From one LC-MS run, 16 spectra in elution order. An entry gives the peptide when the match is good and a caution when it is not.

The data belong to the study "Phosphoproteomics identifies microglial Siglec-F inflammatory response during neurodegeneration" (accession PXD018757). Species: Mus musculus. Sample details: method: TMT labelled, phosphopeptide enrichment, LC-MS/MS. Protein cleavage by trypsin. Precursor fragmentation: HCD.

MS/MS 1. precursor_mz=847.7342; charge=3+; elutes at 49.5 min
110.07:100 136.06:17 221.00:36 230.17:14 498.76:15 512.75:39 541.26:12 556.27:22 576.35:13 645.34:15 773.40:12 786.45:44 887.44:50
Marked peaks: 786.45 -> y7, 645.34 -> b5, 773.40 -> b7, 887.44 -> b9, 512.75 -> b10(2+), 556.27 -> b11(2+), 110.07 -> immonium H, 230.17 -> tag ion
Match: (tmt)-SSSPGAGGGHSTSTSTS(ph)PATTLQR
Probability: 55%
Lower-ranked matches: (tmt)-SSSPGAGGGHSTSTS(ph)TSPATTLQR (10%); (tmt)-SSSPGAGGGHSTSTST(ph)SPATTLQR (5%); (tmt)-SSSPGAGGGHSTS(ph)TSTSPATTLQR (5%)
Same sequence; the site is what is uncertain.

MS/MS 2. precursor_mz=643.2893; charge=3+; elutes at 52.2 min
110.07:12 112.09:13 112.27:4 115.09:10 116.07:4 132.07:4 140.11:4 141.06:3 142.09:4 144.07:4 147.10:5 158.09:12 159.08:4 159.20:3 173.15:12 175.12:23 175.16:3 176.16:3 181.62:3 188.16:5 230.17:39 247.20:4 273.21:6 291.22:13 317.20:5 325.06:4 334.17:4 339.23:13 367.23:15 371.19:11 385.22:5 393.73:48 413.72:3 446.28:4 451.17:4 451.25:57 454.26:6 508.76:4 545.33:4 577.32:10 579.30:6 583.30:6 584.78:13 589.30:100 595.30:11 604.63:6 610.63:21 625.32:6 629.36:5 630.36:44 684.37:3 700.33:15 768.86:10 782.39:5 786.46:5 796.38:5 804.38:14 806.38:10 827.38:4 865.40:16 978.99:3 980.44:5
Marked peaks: 175.12 -> y1, 446.28 -> y4, 630.36 -> y6, 786.46 -> y7, 393.73 -> y7(2+), 451.25 -> y8(2+), 508.76 -> y9(2+), 367.23 -> b1, 454.26 -> b2, 158.09 -> y1-NH3, 385.22 -> y7-NH3(2+), 334.17 -> b5-H3PO4(2+), 339.23 -> a1, 610.63 -> prec-H3PO4(3+), 110.07 -> immonium H, 112.09 -> immonium R-NH3, 230.17 -> tag ion
Match: (tmt)-HSS(ph)GSM(ox)DDRPSISAR
Probability: 60%
Lower-ranked matches: (tmt)-HSSGS(ph)M(ox)DDRPSISAR (35%)
Same sequence; the site is what is uncertain.
Protein's organism: Mus musculus

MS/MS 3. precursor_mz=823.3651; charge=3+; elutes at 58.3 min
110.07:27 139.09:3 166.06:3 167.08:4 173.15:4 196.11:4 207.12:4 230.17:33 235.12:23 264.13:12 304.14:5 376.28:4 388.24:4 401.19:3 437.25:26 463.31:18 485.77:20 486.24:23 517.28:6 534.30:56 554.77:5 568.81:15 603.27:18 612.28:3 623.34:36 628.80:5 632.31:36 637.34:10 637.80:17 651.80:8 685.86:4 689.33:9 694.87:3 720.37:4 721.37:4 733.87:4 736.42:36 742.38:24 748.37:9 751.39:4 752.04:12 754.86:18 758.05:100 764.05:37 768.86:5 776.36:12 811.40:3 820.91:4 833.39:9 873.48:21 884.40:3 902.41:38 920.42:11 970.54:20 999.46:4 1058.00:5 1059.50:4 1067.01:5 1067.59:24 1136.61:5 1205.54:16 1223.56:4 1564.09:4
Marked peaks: 376.28 -> y1, 463.31 -> y2, 623.34 -> y3, 736.42 -> y4, 873.48 -> y5, 437.25 -> y5(2+), 970.54 -> y6, 485.77 -> y6(2+), 1067.59 -> y7, 534.30 -> y7(2+), 388.24 -> b2, 517.28 -> b3, 632.31 -> b4, 689.33 -> b5, 776.36 -> b6, 833.39 -> b7, 1136.61 -> y8-H3PO4, 568.81 -> y8-H3PO4(2+), 637.34 -> y9-H3PO4(2+), 685.86 -> y10-H3PO4(2+), 902.41 -> b8-H3PO4, 999.46 -> b9-H3PO4, 748.37 -> a6, 207.12 -> internal PH-CO, 235.12 -> internal PH, 110.07 -> immonium H, 230.17 -> tag ion
Match: (tmt)-GTEDGSGS(ph)PHS(ph)PPHLC(cam)SK(tmt)
Probability: 99%
Lower-ranked matches: n/a
Protein's organism: Mus musculus

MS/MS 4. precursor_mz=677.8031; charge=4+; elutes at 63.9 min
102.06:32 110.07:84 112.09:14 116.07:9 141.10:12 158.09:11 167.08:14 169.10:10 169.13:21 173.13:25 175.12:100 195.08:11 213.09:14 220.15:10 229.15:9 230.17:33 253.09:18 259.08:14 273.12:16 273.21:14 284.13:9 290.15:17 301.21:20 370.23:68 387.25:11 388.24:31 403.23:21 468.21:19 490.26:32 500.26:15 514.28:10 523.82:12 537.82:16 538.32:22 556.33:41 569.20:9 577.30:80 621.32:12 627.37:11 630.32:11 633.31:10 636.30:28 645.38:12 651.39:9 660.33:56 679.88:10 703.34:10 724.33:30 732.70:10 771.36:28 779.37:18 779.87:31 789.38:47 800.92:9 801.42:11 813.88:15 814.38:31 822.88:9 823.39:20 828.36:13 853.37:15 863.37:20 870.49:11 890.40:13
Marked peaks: 175.12 -> y1, 290.15 -> y2, 403.23 -> y3, 490.26 -> y4, 577.30 -> y5, 724.33 -> y6, 853.37 -> y7, 301.21 -> b1, 468.21 -> b2, 636.30 -> b4, 828.36 -> b15(2+), 158.09 -> y1-NH3, 273.12 -> y2-NH3, 660.33 -> y6-CH4SO, 789.38 -> y7-CH4SO, 370.23 -> b2-H3PO4, 538.32 -> b4-H3PO4, 621.32 -> b11-H3PO4(2+), 779.37 -> b15-H3PO4(2+), 822.88 -> b16-H3PO4(2+), 273.21 -> a1, 141.10 -> internal PA-CO, 169.10 -> internal PA, 253.09 -> internal HD, 102.06 -> immonium E, 110.07 -> immonium H, 112.09 -> immonium R-NH3, 230.17 -> tag ion, 779.87 -> b15-H3PO4(2+) M+1
Match: (tmt)-AS(ph)PALGSGHHDGSGDSLEM(ox)SSLDR
Probability: 75%
Lower-ranked matches: (tmt)-ASPALGSGHHDGS(ph)GDSLEM(ox)SSLDR (15%)
Same sequence; the site is what is uncertain.

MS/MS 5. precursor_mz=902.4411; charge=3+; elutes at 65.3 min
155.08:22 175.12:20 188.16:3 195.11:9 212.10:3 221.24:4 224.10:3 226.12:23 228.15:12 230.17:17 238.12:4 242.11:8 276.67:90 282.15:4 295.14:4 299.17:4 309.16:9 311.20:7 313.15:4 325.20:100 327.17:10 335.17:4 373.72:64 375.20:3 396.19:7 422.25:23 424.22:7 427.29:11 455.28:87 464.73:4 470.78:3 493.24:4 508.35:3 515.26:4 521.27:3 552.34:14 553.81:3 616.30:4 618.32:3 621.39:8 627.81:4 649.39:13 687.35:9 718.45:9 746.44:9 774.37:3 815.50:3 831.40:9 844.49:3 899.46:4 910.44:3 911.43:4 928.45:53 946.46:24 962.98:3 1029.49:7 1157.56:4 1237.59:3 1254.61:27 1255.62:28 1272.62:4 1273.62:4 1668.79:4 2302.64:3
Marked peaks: 175.12 -> y1, 375.20 -> y3, 946.46 -> y10, 1272.62 -> y14, 455.28 -> b2, 552.34 -> b3, 649.39 -> b4, 746.44 -> b5, 515.26 -> y5-H2O, 616.30 -> y6-H2O, 687.35 -> y7-H2O, 774.37 -> y8-H2O, 831.40 -> y9-H2O, 928.45 -> y10-H2O, 464.73 -> y10-H2O(2+), 1029.49 -> y11-H2O, 1157.56 -> y13-H2O, 1254.61 -> y14-H2O, 627.81 -> y14-H2O(2+), 427.29 -> a2, 621.39 -> a4, 718.45 -> a5, 224.10 -> internal SPG-H2O, 226.12 -> internal PGA, 242.11 -> internal SPG, 313.15 -> internal ASPG, 327.17 -> internal AASP, 424.22 -> internal PGATP, 230.17 -> tag ion, 1255.62 -> y14-H2O M+1, 1273.62 -> y14 M+1
Match: (tmt)-PQPPPPPPS(ph)AASPGATPGSATASAER
Probability: 90%
Lower-ranked matches: n/a

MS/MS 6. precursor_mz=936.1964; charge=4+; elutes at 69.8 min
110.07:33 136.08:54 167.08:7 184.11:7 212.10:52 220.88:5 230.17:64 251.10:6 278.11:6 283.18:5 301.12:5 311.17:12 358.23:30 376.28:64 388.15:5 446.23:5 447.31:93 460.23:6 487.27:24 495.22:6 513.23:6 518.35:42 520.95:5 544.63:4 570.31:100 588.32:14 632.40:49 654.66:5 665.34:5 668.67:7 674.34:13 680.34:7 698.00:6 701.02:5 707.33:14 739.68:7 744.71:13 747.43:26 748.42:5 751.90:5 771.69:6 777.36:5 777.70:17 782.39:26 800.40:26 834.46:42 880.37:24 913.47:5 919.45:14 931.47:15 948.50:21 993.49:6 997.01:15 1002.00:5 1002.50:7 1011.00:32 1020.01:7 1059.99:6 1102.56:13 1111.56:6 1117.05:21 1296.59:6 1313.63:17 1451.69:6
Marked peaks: 376.28 -> y1, 447.31 -> y2, 518.35 -> y3, 632.40 -> y4, 747.43 -> y5, 834.46 -> y6, 948.50 -> y7, 1111.56 -> y8, 1313.63 -> y10, 358.23 -> b1, 487.27 -> b2, 880.37 -> b5, 1059.99 -> b15(2+), 777.36 -> b17(3+), 931.47 -> y7-NH3, 1296.59 -> y10-NH3, 570.31 -> b3-H3PO4, 782.39 -> b5-H3PO4, 919.45 -> b6-H3PO4, 460.23 -> b6-H3PO4(2+), 751.90 -> b9-H3PO4(2+), 1011.00 -> b15-H3PO4(2+), 184.11 -> internal PN-CO, 212.10 -> internal PN, 278.11 -> internal YN, 301.12 -> internal DNA, 311.17 -> internal PNV, 388.15 -> internal SDNA, 513.23 -> internal PNVSD, 110.07 -> immonium H, 136.08 -> immonium Y, 230.17 -> tag ion
Match: (tmt)-QET(ph)PDHPK(tmt)EGASSSEPNVSDYNSDNAAK(tmt)
Probability: 98%
Lower-ranked matches: n/a
Protein's organism: Mus musculus

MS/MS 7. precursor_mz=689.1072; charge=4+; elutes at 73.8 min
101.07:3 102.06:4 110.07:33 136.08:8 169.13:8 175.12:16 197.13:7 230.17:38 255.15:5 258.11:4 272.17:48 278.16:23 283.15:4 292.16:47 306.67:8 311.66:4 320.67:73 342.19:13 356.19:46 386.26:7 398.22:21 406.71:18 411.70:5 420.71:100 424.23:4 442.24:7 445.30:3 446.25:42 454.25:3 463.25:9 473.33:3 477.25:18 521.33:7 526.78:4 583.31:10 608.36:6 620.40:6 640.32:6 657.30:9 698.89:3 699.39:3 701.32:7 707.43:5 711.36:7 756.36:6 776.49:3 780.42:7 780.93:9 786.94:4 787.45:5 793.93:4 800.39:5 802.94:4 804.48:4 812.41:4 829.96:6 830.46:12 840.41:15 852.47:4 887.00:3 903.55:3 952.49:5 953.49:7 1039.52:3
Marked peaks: 175.12 -> y1, 272.17 -> y2, 446.25 -> b2, 583.31 -> b3, 292.16 -> b3(2+), 640.32 -> b4, 320.67 -> b4(2+), 711.36 -> b5, 356.19 -> b5(2+), 840.41 -> b6, 420.71 -> b6(2+), 953.49 -> b7, 477.25 -> b7(2+), 526.78 -> b8(2+), 786.94 -> b10(2+), 830.46 -> b11(2+), 255.15 -> y2-NH3, 442.24 -> y4-H3PO4, 701.32 -> y7-H3PO4, 800.39 -> y8-H3PO4, 283.15 -> b3-H2O(2+), 311.66 -> b4-H2O(2+), 411.70 -> b6-H2O(2+), 812.41 -> a6, 169.13 -> internal PV-CO, 197.13 -> internal PV, 258.11 -> internal GAE, 445.30 -> internal K(tmt)S, 521.33 -> internal YK(tmt), 608.36 -> internal YK(tmt)S, 620.40 -> internal VYK(tmt), 707.43 -> internal VYK(tmt)S, 102.06 -> immonium E, 110.07 -> immonium H, 136.08 -> immonium Y, 230.17 -> tag ion, 787.45 -> b10(2+) M+1
Match: (tmt)-TDHGAEIVYK(tmt)SPVVSGDTS(ph)PR
Probability: 85%
Lower-ranked matches: (tmt)-TDHGAEIVYK(tmt)SPVVSGDT(ph)SPR (5%)
Same sequence; the site is what is uncertain.
Protein's organism: Mus musculus

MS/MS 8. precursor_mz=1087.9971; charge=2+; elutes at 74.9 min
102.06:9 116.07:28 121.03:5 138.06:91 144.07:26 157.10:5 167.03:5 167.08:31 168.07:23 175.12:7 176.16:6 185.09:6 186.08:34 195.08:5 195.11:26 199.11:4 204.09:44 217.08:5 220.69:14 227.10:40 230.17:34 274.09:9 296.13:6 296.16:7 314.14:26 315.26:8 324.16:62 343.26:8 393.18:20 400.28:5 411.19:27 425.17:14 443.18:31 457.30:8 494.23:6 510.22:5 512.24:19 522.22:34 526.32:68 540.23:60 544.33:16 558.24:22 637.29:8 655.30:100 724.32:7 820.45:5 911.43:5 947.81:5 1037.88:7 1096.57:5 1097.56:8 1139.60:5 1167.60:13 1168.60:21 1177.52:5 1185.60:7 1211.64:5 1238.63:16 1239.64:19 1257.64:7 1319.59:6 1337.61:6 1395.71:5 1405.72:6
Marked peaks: 116.07 -> y1, 558.24 -> y5, 655.30 -> y6, 343.26 -> b1, 400.28 -> b2, 457.30 -> b3, 544.33 -> b4, 1185.60 -> b11, 227.10 -> y2-H2O, 314.14 -> y3-H2O, 443.18 -> y4-H2O, 540.23 -> y5-H2O, 637.29 -> y6-H2O, 724.32 -> y7-H3PO4, 526.32 -> b4-H2O, 1096.57 -> b10-H2O, 1167.60 -> b11-H2O, 1238.63 -> b12-H2O, 315.26 -> a1, 157.10 -> internal SP-CO, 167.08 -> internal SP-H2O, 185.09 -> internal SP, 195.11 -> internal PP, 199.11 -> internal PT, 217.08 -> internal ES, 324.16 -> internal PPE, 411.19 -> internal PPES, 102.06 -> immonium E, 230.17 -> tag ion, 1239.64 -> b12-H2O M+1
Match: (tmt)-LGGSPTNGNSAAPS(ph)PPESEP
Probability: 85%
Lower-ranked matches: n/a
Protein's organism: Mus musculus

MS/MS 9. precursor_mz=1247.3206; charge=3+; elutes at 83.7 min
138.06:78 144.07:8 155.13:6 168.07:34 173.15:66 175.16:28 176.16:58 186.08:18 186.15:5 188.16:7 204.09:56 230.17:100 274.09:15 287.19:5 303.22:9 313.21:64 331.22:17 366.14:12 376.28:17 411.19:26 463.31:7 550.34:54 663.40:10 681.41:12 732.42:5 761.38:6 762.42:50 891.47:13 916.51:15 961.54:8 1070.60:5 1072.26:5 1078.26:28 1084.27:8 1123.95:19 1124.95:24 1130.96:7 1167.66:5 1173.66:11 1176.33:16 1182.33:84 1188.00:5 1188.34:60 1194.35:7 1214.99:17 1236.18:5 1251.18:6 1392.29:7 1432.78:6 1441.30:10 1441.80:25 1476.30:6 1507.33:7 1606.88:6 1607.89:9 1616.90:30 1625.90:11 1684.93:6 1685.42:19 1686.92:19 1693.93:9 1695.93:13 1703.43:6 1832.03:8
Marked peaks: 376.28 -> y1, 463.31 -> y2, 550.34 -> y3, 762.42 -> y5, 891.47 -> y6, 681.41 -> y8(2+), 1832.03 -> y13, 916.51 -> y13(2+), 1441.30 -> y22(2+), 411.19 -> b1, 1432.78 -> y22-NH3(2+), 761.38 -> b5-H3PO4, 230.17 -> tag ion, 1441.80 -> y22(2+) M+1
Match: (tmt)-T(ph)PALS(ph)PQRPLTTQQPQSGTLK(tmt)EPDSSK(tmt)
Probability: 90%
Lower-ranked matches: n/a
Protein's organism: Mus musculus

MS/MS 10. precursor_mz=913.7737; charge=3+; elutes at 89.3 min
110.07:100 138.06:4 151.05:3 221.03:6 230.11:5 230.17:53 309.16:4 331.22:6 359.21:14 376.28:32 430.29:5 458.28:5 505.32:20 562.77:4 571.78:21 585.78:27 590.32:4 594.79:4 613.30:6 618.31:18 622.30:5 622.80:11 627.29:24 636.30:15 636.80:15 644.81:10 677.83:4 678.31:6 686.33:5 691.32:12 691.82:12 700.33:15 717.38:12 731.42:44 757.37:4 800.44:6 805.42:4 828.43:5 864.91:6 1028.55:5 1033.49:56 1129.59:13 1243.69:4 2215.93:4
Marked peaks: 376.28 -> y1, 505.32 -> y2, 731.42 -> y4, 359.21 -> b1, 458.28 -> b2, 618.31 -> b3, 717.38 -> b4, 1033.49 -> b8, 585.78 -> b9(2+), 636.30 -> b10(2+), 700.33 -> b11(2+), 864.91 -> b14(2+), 800.44 -> y5-H3PO4, 1028.55 -> y7-H3PO4, 1129.59 -> y8-H3PO4, 627.29 -> b10-H2O(2+), 691.32 -> b11-H2O(2+), 691.82 -> b11-NH3(2+), 331.22 -> a1, 430.29 -> a2, 590.32 -> a3, 230.11 -> internal TQ, 110.07 -> immonium H, 230.17 -> tag ion, 636.80 -> b10(2+) M+1
Match: (tmt)-EVC(cam)VSGGDHTQLTDLS(ph)PEEK(tmt)
Probability: 99%
Lower-ranked matches: n/a
Protein's organism: Mus musculus

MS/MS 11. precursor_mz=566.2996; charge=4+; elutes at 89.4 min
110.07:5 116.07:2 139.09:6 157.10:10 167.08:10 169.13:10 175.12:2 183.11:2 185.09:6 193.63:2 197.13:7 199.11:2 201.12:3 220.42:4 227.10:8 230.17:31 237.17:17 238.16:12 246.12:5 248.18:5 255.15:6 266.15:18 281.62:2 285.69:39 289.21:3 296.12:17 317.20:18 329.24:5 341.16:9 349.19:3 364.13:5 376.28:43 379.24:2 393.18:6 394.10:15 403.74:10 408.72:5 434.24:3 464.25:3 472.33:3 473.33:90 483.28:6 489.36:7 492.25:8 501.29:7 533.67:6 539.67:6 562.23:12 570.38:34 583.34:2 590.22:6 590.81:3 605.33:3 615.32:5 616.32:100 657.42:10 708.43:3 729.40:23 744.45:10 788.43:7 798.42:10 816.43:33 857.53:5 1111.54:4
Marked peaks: 376.28 -> y1, 473.33 -> y2, 237.17 -> y2(2+), 570.38 -> y3, 285.69 -> y3(2+), 657.42 -> y4, 744.45 -> y5, 857.53 -> y6, 317.20 -> b1, 501.29 -> b3, 616.32 -> b4, 729.40 -> b5, 816.43 -> b6, 483.28 -> b3-H2O, 798.42 -> b6-H2O, 289.21 -> a1, 788.43 -> a6, 157.10 -> internal PS-CO, 167.08 -> internal PS-H2O, 169.13 -> internal PV-CO, 183.11 -> internal LS-H2O, 185.09 -> internal PS, 197.13 -> internal PV, 199.11 -> internal PE-CO, 201.12 -> internal LS, 227.10 -> internal PE, 364.13 -> internal S(ph)PV, 394.10 -> internal PES(ph), 590.22 -> internal PES(ph)PV, 230.17 -> tag ion
Match: (tmt)-SPSDLSPES(ph)PVLSSPPK(tmt)
Probability: 98%
Lower-ranked matches: n/a

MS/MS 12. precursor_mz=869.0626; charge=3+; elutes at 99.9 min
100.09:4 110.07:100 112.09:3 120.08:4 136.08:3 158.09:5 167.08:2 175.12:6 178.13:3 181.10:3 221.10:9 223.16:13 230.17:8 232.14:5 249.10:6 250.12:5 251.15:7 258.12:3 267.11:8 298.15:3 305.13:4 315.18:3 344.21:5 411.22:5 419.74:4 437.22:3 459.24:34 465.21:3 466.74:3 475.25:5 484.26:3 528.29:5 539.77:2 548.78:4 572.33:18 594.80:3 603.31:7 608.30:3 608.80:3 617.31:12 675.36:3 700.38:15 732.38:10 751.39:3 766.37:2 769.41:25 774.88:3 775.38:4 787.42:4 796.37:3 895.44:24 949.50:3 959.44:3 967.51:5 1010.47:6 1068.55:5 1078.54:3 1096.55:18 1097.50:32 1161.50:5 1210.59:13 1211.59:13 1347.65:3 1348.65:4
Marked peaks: 175.12 -> y1, 232.14 -> y2, 796.37 -> y8, 959.44 -> y9, 1161.50 -> y11, 344.21 -> b1, 459.24 -> b2, 572.33 -> b3, 700.38 -> b4, 787.42 -> b5, 158.09 -> y1-NH3, 315.18 -> y3-CH4SO, 528.29 -> y6-CH4SO, 675.36 -> y7-CH4SO, 732.38 -> y8-CH4SO, 895.44 -> y9-CH4SO, 1010.47 -> y10-CH4SO, 1097.50 -> y11-CH4SO, 1210.59 -> y12-CH4SO, 1347.65 -> y13-CH4SO, 769.41 -> b5-H2O, 967.51 -> b7-H3PO4, 1096.55 -> b8-H3PO4, 617.31 -> b9-H3PO4(2+), 774.88 -> b12-H3PO4(2+), 223.16 -> internal HI-CO, 249.10 -> internal EH-H2O, 251.15 -> internal HI, 267.11 -> internal EH, 110.07 -> immonium H, 112.09 -> immonium R-NH3, 120.08 -> immonium F, 136.08 -> immonium Y, 230.17 -> tag ion, 775.38 -> b12-H3PO4(2+) M+1, 1211.59 -> y12-CH4SO M+1, 1348.65 -> y13-CH4SO M+1
Match: (tmt)-NDLQSPT(ph)EHISDYGFGGVM(ox)GR
Probability: 80%
Lower-ranked matches: (tmt)-NDLQS(ph)PTEHISDYGFGGVM(ox)GR (20%)
Same sequence; the site is what is uncertain.
Protein's organism: Mus musculus

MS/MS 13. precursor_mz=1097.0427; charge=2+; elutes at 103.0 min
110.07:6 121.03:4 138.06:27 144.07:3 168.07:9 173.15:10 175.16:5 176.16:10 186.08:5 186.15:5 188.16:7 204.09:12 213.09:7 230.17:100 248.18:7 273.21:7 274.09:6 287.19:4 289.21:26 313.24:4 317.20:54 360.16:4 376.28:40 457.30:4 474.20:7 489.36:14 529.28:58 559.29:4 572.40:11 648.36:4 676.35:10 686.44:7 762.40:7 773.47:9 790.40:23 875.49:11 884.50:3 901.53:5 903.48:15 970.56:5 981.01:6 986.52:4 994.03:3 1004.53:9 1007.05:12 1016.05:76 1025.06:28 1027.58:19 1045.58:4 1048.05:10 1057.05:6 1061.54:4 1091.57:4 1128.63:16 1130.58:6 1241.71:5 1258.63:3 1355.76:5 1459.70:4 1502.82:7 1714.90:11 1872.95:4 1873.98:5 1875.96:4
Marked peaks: 376.28 -> y1, 489.36 -> y2, 317.20 -> b1, 529.28 -> b3, 676.35 -> b4, 790.40 -> b5, 903.48 -> b6, 1004.53 -> b7, 1061.54 -> b8, 572.40 -> y3-CH4SO, 686.44 -> y4-CH4SO, 773.47 -> y5-CH4SO, 901.53 -> y6-CH4SO, 1091.57 -> y8-H3PO4, 986.52 -> b7-H2O, 1130.58 -> b9-H3PO4, 1258.63 -> b10-H3PO4, 1459.70 -> b12-H3PO4, 289.21 -> a1, 648.36 -> a4, 762.40 -> a5, 875.49 -> a6, 1048.05 -> prec-H3PO4(2+), 360.16 -> internal PDF, 474.20 -> internal PDFN, 230.17 -> tag ion
Match: (tmt)-SPDFNLTGS(ph)QSNM(ox)LK(tmt)
Probability: 60%
Lower-ranked matches: (tmt)-SPDFNLTGSQS(ph)NM(ox)LK(tmt) (40%)
Same sequence; the site is what is uncertain.
Protein's organism: Mus musculus

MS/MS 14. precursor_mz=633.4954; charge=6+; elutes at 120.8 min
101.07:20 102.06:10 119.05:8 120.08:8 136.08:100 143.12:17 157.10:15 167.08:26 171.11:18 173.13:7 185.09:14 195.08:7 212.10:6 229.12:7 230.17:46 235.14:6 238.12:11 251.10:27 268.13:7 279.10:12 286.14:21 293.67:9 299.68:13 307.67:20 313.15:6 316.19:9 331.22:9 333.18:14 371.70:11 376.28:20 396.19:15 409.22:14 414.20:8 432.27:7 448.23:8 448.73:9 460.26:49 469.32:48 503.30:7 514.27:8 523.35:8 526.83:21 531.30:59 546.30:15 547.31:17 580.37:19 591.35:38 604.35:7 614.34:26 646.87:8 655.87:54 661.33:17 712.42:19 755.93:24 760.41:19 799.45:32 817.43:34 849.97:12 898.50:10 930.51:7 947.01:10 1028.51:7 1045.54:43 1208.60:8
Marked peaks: 376.28 -> y1, 523.35 -> y2, 580.37 -> y3, 469.32 -> y4(2+), 526.83 -> y5(2+), 591.35 -> y6(2+), 655.87 -> y7(2+), 712.42 -> y8(2+), 755.93 -> y9(2+), 799.45 -> y10(2+), 849.97 -> y11(2+), 898.50 -> y12(2+), 331.22 -> b1, 460.26 -> b2, 531.30 -> b3, 760.41 -> b5, 817.43 -> b6, 930.51 -> b7, 1045.54 -> b8, 1208.60 -> b9, 646.87 -> y7-H2O(2+), 614.34 -> b4-H2O, 1028.51 -> b8-NH3, 432.27 -> a2, 503.30 -> a3, 143.12 -> internal GL-CO, 157.10 -> internal PS-CO, 167.08 -> internal PS-H2O, 171.11 -> internal GL, 185.09 -> internal PS, 229.12 -> internal LD, 251.10 -> internal DY-CO, 279.10 -> internal DY, 286.14 -> internal GLD, 313.15 -> internal PSAG, 414.20 -> internal QGLD, 101.07 -> immonium Q, 102.06 -> immonium E, 120.08 -> immonium F, 136.08 -> immonium Y, 230.17 -> tag ion
Match: (tmt)-TEATQGLDYVPSAGTIS(ph)PTSSLEEDK(tmt)GFK(tmt)
Probability: 65%
Lower-ranked matches: (tmt)-TEATQGLDYVPS(ph)AGTISPTSSLEEDK(tmt)GFK(tmt) (20%); (tmt)-TEATQGLDYVPSAGT(ph)ISPTSSLEEDK(tmt)GFK(tmt) (10%)
Same sequence; the site is what is uncertain.
Protein's organism: Mus musculus

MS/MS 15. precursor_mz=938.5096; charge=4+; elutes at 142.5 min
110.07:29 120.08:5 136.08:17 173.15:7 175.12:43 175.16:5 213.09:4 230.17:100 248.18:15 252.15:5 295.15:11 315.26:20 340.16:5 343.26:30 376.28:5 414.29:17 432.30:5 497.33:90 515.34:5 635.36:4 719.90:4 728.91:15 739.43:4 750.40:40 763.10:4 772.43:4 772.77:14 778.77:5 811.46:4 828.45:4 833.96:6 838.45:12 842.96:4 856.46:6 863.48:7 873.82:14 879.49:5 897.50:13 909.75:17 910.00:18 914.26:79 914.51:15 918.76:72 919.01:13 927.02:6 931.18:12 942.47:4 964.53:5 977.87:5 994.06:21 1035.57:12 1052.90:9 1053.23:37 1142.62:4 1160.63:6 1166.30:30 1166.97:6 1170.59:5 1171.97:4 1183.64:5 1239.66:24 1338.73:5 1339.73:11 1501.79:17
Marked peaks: 175.12 -> y1, 750.40 -> y6, 863.48 -> y7, 964.53 -> y8, 1035.57 -> y9, 1239.66 -> y11, 1338.73 -> y12, 1501.79 -> y13, 994.06 -> y15(2+), 1052.90 -> y23(3+), 343.26 -> b1, 414.29 -> b2, 295.15 -> y2-NH3, 497.33 -> b3-H3PO4, 838.45 -> b6-H3PO4, 719.90 -> b9-H3PO4(2+), 833.96 -> b11-H3PO4(2+), 315.26 -> a1, 340.16 -> internal PNQ, 942.47 -> internal PEDK(tmt)QD, 110.07 -> immonium H, 120.08 -> immonium F, 136.08 -> immonium Y, 230.17 -> tag ion
Match: (tmt)-LAT(ph)PEDK(tmt)QDIDK(tmt)QYVGFATLPNQVHR
Probability: 99%
Lower-ranked matches: n/a
Protein's organism: Mus musculus

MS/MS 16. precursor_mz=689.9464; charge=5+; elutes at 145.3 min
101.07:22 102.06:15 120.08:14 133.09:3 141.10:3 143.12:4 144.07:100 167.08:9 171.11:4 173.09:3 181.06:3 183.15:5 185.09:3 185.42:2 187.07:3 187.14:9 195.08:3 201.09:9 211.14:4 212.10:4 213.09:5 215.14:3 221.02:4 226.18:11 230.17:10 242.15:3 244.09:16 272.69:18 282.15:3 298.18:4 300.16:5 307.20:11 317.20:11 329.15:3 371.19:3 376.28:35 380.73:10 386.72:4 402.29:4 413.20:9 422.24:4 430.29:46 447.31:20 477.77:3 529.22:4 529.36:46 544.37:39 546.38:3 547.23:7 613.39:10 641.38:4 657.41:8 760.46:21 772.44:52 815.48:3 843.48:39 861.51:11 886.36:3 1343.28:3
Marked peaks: 376.28 -> y1, 447.31 -> y2, 544.37 -> y3, 272.69 -> y3(2+), 317.20 -> b1, 430.29 -> b2, 529.36 -> b3, 657.41 -> b4, 772.44 -> b5, 843.48 -> b6, 613.39 -> y4-H3PO4, 307.20 -> y4-H3PO4(2+), 760.46 -> y5-H3PO4, 380.73 -> y5-H3PO4(2+), 861.51 -> y6-H3PO4, 402.29 -> a2, 815.48 -> a6, 143.12 -> internal GL-CO, 171.11 -> internal GL, 173.09 -> internal AE-CO, 183.15 -> internal PL-CO, 187.07 -> internal DA, 187.14 -> internal TI-CO, 201.09 -> internal AE, 211.14 -> internal PL, 215.14 -> internal TI, 242.15 -> internal GLA, 244.09 -> internal QD, 282.15 -> internal IEG-H2O, 298.18 -> internal PLS, 300.16 -> internal IEG, 329.15 -> internal AEQ, 371.19 -> internal EGLA, 413.20 -> internal PLSD, 101.07 -> immonium Q, 102.06 -> immonium E, 120.08 -> immonium F, 230.17 -> tag ion
Match: (tmt)-SLVQDAPLSDC(cam)TETIEGLAEQTFS(ph)PAK(tmt)
Probability: 90%
Lower-ranked matches: n/a
Protein's organism: Mus musculus